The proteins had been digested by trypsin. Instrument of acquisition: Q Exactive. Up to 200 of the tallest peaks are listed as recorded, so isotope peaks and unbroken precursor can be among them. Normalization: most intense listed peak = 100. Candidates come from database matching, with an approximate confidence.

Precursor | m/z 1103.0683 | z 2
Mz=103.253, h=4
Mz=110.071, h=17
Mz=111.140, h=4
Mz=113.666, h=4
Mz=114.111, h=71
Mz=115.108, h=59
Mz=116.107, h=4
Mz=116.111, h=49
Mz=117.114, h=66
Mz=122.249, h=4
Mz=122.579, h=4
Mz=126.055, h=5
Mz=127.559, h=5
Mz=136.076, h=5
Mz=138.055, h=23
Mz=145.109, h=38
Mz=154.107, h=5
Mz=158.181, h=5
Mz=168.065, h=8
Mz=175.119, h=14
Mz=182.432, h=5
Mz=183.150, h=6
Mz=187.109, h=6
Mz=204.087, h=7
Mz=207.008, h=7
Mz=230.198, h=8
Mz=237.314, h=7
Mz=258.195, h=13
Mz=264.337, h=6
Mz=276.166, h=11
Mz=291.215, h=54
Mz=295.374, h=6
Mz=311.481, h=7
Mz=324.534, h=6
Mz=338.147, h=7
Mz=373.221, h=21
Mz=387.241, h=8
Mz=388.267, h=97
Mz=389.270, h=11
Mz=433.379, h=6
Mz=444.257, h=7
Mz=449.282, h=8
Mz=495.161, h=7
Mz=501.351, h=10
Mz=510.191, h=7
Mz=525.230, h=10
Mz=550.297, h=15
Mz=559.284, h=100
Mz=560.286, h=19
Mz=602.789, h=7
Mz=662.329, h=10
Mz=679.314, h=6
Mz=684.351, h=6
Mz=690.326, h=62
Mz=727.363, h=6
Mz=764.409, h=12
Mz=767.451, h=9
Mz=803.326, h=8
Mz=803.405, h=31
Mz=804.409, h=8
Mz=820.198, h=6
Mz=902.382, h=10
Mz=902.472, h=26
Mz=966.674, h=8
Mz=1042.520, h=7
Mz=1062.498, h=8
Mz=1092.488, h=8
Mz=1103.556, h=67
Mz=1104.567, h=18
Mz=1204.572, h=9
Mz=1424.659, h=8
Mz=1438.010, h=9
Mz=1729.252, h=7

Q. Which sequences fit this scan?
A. (itraq4)-IEGDMIVC(cam)AAYAHELPK(itraq4)
Posterior probability: 99%

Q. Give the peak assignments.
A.
| m/z | ion |
|---|---|
| 291.215 | y1 |
| 388.267 | y2 |
| 501.351 | y3 |
| 767.451 | y5 |
| 258.195 | b1 |
| 387.241 | b2 |
| 444.257 | b3 |
| 559.284 | b4 |
| 690.326 | b5 |
| 803.405 | b6 |
| 902.472 | b7 |
| 1062.498 | b8 |
| 1204.572 | b10 |
| 230.198 | a1 |
| 662.329 | a5 |
| 338.147 | internal-AHE |
| 110.071 | imm(H) |
| 136.076 | imm(Y) |
| 145.109 | cleaved tag |
| 114.111 | tag reporter |
| 115.108 | tag reporter |
| 116.107 | tag reporter |
| 116.111 | tag reporter |
| 117.114 | tag reporter |
| 389.270 | y2 iso1 |
| 560.286 | b4 iso1 |
| 804.409 | b6 iso1 |

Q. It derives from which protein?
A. Large ribosomal subunit protein uL18 (Rpl5, P47962), residues 69 to 85.

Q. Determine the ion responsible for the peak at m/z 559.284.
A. m/z 559.284 corresponds to b4, i.e. the first 4 residues (IEGD), charge 1+.

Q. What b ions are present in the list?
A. b1, b2, b3, b4, b5, b6, b7, b8 and b10.